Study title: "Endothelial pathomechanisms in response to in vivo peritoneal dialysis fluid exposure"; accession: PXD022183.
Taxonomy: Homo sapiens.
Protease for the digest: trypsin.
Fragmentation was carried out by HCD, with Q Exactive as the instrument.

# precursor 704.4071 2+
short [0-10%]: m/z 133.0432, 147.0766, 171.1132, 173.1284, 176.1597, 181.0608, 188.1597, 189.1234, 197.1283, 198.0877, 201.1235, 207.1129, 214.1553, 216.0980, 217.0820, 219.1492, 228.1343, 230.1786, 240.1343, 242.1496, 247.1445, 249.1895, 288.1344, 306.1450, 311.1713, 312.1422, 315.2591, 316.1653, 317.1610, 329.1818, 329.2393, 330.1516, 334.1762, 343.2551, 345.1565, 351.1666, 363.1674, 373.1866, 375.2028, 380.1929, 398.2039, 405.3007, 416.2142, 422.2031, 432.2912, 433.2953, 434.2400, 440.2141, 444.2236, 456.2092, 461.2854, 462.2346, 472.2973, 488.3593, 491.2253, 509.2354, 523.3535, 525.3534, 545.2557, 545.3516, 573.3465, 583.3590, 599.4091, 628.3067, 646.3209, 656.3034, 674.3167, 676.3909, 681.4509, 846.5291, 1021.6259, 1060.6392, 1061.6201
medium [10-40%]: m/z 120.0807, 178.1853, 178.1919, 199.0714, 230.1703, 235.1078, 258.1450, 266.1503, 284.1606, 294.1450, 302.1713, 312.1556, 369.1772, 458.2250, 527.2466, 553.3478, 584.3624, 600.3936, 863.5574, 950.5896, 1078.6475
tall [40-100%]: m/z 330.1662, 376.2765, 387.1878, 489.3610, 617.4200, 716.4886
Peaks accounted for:
mz,ion
120.0807,immonium F
171.1132,internal LG
173.1284,internal SL-CO
198.0877,internal GAS-H2O
199.0714,b2-H2O
201.1235,internal SL
207.1129,internal SF-CO
214.1553,internal QI-CO
216.0980,internal GAS
217.0820,b2
219.1492,internal FV-CO
228.1343,internal VQ
230.1703,cleaved tag
235.1078,internal SF
240.1343,internal SLG-H2O
242.1496,internal QI
247.1445,internal FV
258.1450,internal SLG
288.1344,internal ASF-H2O
302.1713,a3
306.1450,internal ASF
312.1556,b3-H2O
316.1653,internal SFV-H2O
329.1818,internal SLGA
330.1662,b3
334.1762,internal SFV
363.1674,internal GASF
369.1772,b4-H2O
375.2028,internal FVQ
376.2765,y1
387.1878,b4
440.2141,b5-H2O
458.2250,b5
462.2346,internal SFVQ
489.3610,y2
527.2466,b6-H2O
545.2557,b6
599.4091,y3-H2O
600.3936,y3-NH3
617.4200,y3
674.3167,b7-H2O
716.4886,y4
846.5291,y5-NH3
863.5574,y5
950.5896,y6
1021.6259,y7
1060.6392,y8-H2O
1061.6201,y8-NH3
1078.6475,y8
Rank 1: (+42.01)-SSLGASFVQIK(+229.16)
Certainty: firm, 99%
Other contenders: none close
Modified residues: acetylation on the N-terminus and a TMT 6/10/11-plex tag on K11
Error: +1.7 ppm
Intensity explained: 79%
Source protein: Mitogen-activated protein kinase kinase kinase 20 (MAP3K20, Q9NYL2)
Taxon: Homo sapiens
Order not fixed by the main ion series: S1-S2